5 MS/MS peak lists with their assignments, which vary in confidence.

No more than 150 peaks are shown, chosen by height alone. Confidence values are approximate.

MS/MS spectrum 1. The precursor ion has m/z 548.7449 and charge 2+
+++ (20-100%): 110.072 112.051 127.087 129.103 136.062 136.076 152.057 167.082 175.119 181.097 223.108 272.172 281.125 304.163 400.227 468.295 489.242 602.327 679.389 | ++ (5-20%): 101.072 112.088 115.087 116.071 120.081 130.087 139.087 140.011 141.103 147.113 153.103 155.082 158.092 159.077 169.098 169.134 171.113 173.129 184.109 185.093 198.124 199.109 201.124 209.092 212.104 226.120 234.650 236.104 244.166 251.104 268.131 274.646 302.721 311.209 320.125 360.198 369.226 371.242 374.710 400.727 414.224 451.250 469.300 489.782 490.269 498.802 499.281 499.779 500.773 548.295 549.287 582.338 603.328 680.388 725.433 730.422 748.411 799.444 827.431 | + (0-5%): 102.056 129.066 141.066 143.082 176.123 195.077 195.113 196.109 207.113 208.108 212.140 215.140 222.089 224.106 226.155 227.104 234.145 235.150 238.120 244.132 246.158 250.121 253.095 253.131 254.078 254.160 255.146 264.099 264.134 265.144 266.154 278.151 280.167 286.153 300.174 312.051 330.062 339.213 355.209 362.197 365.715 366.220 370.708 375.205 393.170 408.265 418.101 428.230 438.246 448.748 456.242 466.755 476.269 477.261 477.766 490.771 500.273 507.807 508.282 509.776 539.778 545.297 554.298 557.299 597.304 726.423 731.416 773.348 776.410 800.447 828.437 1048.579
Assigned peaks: y1 +R 175.119 | y3 +PV 371.242 | y4 +P 468.295 | y4++ 234.650 | y5 +N 582.338 | y6 +P 679.389 | b2 +SY 251.104 | b3 +S(ph) 418.101 | y1-NH3 158.092 | y7-H3PO4 748.411 | y7-H3PO4++ 374.710 | y8-H3PO4++ 456.242 | b3-H3PO4 320.125 | a2 223.108 | imm(R-NH3) 112.088 | imm(Y) 136.076 | y1 13C 176.123 | y4++ 13C 235.150 | y4 13C 469.300 | y6 13C 680.388
Peptide: SYS(ph)PNPPVR
Estimated probability: 0.99

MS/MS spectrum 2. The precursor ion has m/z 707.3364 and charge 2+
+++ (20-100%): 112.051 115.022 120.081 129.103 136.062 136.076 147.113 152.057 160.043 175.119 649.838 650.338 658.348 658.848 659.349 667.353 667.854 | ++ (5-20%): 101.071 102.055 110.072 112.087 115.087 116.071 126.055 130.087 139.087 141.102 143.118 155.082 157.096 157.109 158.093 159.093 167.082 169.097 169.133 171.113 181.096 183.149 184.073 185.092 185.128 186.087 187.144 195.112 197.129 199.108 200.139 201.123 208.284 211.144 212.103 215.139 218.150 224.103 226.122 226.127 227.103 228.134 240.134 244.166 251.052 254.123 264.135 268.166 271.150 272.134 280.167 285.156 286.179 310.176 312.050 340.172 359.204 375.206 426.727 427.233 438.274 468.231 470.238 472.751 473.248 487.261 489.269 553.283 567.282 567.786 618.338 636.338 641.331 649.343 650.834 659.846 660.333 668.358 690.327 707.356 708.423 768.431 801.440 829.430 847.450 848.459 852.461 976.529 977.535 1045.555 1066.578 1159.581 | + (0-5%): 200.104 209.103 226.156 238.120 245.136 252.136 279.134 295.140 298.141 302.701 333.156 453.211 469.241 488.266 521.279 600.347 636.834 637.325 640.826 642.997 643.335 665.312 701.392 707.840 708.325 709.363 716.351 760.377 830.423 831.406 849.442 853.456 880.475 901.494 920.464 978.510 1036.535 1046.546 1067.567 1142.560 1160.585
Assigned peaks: y1 +R 175.119 | y4 +PTN 487.261 | y5 +L 600.347 | y6 +T 701.392 | y8 +QF 976.529 | b2 +RN 271.150 | y1-H2O 157.109 | y1-NH3 158.093 | y2-NH3 272.134 | y4-NH3 470.238 | y9-H3PO4 1045.555 | y10-H3PO4 1159.581 | b2-NH3 254.123 | b3-H3PO4 340.172 | b4-H3PO4 468.231 | b6-H3PO4 716.351 | b7-H3PO4 829.430 | parent-H3PO4++ 658.348 | imm(Q) 101.071 | imm(R-NH3) 112.087 | imm(F) 120.081 | y4 13C 488.266 | parent-H3PO4++ 13C 658.848 | parent-H3PO4++ 13C2 659.349 | parent-H3PO4++ 13C3 659.846 | y8 13C 977.535 | y10-H3PO4 13C 1160.585
Peptide: RNS(ph)QFTLPTNR
Estimated probability: 0.98

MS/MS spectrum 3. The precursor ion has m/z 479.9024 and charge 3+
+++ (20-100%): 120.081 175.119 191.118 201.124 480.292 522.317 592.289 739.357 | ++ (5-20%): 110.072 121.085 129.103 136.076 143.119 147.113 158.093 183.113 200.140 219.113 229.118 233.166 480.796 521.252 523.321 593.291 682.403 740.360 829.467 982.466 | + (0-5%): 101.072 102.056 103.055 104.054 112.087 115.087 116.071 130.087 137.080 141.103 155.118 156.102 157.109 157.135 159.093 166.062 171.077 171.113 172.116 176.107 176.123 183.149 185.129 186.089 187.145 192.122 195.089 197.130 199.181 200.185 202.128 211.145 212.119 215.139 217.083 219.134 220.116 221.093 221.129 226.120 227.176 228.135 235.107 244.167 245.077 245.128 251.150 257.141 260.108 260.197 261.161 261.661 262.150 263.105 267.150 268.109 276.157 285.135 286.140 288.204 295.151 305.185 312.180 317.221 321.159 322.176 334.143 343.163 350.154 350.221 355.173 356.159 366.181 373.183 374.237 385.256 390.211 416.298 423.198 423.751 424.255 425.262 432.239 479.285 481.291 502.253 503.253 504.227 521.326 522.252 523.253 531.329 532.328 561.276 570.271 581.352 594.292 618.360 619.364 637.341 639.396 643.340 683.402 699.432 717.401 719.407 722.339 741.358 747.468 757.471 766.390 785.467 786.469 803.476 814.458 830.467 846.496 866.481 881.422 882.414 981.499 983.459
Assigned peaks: y1 +R 175.119 | y2 +H 312.180 | y3 +L 425.262 | y4 +P 522.317 | y4++ 261.661 | y5 +D 637.341 | y6 +E 766.390 | y7 +D 881.422 | y8 +T 982.466 | b2 +DL 229.118 | b3 +N 343.163 | y1-H2O 157.109 | y1-NH3 158.093 | y2-NH3 295.151 | a2 201.124 | imm(E) 102.056 | imm(H) 110.072 | imm(R-NH3) 112.087 | y1 13C 176.123 | a2 13C 202.128 | y4 13C 523.321
Peptide: DLNITDEDPLHR
Estimated probability: 0.99

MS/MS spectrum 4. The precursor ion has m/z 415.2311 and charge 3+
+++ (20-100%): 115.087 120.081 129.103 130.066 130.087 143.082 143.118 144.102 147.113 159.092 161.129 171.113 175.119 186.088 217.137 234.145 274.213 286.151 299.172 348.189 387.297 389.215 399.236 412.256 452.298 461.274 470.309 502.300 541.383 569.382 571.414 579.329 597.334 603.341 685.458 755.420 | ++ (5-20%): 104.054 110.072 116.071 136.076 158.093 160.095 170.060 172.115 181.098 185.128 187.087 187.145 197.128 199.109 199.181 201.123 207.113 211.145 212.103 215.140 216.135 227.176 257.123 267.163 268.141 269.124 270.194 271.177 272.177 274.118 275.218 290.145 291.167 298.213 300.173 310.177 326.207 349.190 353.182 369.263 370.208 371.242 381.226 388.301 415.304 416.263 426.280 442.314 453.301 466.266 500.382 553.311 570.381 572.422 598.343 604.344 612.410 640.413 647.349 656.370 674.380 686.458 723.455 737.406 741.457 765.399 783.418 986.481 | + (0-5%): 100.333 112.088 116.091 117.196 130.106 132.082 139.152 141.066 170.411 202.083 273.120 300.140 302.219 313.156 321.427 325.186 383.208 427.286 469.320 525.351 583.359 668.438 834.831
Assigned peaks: y1 +K 147.113 | y2 +S 234.145 | y3 +G 291.167 | y4 +G 348.189 | y5 +L 461.274 | y6 +W 647.349 | b2 +ER 286.151 | b3 +L 399.236 | b5 +PT 597.334 | b5++ 299.172 | b6 +W 783.418 | y1-H2O 129.103 | y1-NH3 130.087 | y2-H2O 216.135 | b2-H2O 268.141 | b2-NH3 269.124 | b3-H2O 381.226 | b5-H2O 579.329 | b6-H2O 765.399 | b6-H2O++ 383.208 | a3 371.242 | a6 755.420 | internal-GGS 202.083 | imm(R-NH3) 112.088 | imm(W) 159.092 | y1-H2O 13C 130.106 | imm(W) 13C 160.095 | y4 13C 349.190 | b5 13C 598.343
Peptide: ERLPTWLGGSK
Estimated probability: 0.99

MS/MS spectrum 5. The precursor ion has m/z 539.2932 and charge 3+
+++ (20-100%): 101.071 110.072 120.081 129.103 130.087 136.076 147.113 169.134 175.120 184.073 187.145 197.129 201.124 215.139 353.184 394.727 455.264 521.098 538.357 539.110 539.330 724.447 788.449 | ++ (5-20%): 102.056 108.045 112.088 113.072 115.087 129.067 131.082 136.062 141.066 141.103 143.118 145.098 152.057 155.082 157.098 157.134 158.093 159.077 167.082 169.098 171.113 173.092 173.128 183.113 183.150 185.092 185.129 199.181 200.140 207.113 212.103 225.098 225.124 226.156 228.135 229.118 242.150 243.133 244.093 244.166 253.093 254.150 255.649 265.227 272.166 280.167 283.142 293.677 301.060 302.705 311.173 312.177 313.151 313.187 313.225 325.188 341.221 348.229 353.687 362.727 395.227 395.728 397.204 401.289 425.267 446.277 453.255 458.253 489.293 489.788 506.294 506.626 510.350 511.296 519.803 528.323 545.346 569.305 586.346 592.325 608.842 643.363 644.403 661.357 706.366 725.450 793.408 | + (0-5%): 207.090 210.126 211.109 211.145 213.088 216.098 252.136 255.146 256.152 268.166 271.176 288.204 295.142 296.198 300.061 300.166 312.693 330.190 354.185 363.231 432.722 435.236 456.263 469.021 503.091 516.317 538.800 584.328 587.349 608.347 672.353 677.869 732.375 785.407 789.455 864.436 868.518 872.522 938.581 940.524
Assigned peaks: y1 +K 147.113 | y2 +P 244.166 | y8 788.449 | y8++ 394.727 | b2++ +KK 129.103 | y1-NH3 130.087 | y2-H2O 226.156 | b11-NH3++ 584.328 | b13-H2O++ 677.869 | imm(E) 102.056 | y8++ 13C 395.227 | y8++ 13C2 395.728 | y8 13C 789.455
Peptide: KKEVDDILGVSMGPK
Estimated probability: 0.75
Close rivals: something else (0.25)

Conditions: Source species: Neurospora crassa. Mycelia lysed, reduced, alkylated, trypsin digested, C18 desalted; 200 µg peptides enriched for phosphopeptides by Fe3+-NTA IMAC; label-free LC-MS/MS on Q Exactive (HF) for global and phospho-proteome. enzyme=trypsin.